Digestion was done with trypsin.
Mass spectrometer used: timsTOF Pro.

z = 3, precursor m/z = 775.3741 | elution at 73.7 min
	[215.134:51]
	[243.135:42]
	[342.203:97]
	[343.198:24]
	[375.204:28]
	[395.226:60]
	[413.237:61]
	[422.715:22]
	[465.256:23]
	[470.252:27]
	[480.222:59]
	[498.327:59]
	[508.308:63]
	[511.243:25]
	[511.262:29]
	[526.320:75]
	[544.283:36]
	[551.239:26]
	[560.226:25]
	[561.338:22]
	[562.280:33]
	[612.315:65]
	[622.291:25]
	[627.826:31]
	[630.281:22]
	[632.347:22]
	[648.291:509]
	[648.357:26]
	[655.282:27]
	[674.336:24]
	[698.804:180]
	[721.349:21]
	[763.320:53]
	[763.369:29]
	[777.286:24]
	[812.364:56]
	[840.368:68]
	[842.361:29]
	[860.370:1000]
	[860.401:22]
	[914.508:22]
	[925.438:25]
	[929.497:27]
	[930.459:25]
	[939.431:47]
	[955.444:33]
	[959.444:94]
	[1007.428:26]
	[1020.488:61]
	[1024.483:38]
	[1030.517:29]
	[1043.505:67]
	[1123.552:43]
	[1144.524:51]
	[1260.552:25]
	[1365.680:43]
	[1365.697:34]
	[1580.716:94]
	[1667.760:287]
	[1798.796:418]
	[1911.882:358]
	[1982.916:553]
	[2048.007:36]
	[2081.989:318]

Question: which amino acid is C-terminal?
Arginine, i.e. R.

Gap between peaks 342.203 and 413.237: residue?
With a residue mass of 71.037, alanine (A) matches the gap of 71.034.

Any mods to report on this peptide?
Modifications to report: none.

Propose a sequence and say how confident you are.
ELVALMSALHDGQVPDPSDSSR
Certainty: near certain

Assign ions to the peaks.
243.135 b2 | 342.203 b3 | 395.226 b4-H2O | 413.237 b4 | 480.222 y9 2+ | 498.327 a5 | 508.308 b5-H2O | 526.320 b5 | 551.239 y5 | 630.281 y12 2+ | 648.291 y6 | 674.336 b13-H2O 2+ | 698.804 y13 2+ | 763.320 y7 | 842.361 y8-H2O | 860.370 y8 | 959.444 y9 | 1144.524 y11 | 1365.680 b13 | 1580.716 y15 | 1667.760 y16 | 1798.796 y17 | 1911.882 y18 | 1982.916 y19 | 2081.989 y20

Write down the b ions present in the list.
b2, b3, b4, b5 and b13.

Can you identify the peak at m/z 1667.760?
At m/z 1667.760: y16, corresponding to the last 16 residues (SALHDGQVPDPSDSSR), charge 1+.

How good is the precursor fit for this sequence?
The deviation from the calculated m/z of 775.3778 is -4.7 ppm.

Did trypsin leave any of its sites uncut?
No, none.